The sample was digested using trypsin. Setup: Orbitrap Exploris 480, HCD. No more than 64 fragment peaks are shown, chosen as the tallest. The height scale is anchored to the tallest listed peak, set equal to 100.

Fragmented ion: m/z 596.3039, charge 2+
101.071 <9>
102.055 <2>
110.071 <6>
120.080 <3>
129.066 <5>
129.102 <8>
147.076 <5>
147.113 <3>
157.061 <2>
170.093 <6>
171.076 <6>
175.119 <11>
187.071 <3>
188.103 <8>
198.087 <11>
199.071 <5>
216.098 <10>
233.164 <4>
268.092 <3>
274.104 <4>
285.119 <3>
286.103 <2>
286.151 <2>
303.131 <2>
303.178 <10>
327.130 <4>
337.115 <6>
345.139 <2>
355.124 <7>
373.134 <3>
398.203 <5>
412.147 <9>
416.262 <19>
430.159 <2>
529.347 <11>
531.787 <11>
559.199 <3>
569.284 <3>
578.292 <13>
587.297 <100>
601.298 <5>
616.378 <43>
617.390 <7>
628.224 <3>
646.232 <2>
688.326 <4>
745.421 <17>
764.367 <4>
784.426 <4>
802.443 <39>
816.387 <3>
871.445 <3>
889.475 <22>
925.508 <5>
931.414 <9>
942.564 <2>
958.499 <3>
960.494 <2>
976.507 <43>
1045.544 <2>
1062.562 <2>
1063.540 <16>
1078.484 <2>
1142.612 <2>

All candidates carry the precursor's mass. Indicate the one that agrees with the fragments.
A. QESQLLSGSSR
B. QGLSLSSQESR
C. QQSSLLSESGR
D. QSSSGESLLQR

Answer D: QSSSGESLLQR.

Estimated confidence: firm, 99%
Peak identities:
175.119 → y1
303.178 → y2
416.262 → y3
529.347 → y4
616.378 → y5
745.421 → y6
802.443 → y7
889.475 → y8
976.507 → y9
1063.540 → y10
216.098 → b2
303.131 → b3
286.151 → y2-NH3
784.426 → y7-H2O
958.499 → y9-H2O
198.087 → b2-H2O
199.071 → b2-NH3
285.119 → b3-H2O
286.103 → b3-NH3
373.134 → b4-NH3
430.159 → b5-NH3
559.199 → b6-NH3
646.232 → b7-NH3
101.071 → a1
188.103 → a2
587.297 → parent-H2O²⁺
187.071 → int(GE)
274.104 → int(SGE)
102.055 → immonium E